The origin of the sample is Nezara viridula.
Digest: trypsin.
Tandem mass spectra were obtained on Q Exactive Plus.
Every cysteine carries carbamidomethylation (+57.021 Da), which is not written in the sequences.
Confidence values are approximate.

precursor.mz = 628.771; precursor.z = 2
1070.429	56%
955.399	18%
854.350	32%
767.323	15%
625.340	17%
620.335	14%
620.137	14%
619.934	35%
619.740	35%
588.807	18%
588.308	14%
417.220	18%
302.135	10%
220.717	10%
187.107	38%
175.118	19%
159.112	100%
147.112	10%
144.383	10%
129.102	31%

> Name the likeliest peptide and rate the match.
SVDTSNGCNFR, 99%

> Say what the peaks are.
[(159.112, "a2+"), (175.118, "y1+"), (187.107, "b2+"), (302.135, "b3+"), (767.323, "y6+"), (854.350, "y7+"), (955.399, "y8+"), (1070.429, "y9+")]

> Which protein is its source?
Neuropeptide (NEZAVI_LOCUS2416, A0A9P0EAH4), residues 19 to 29; it is shared, with other genes numbering 2.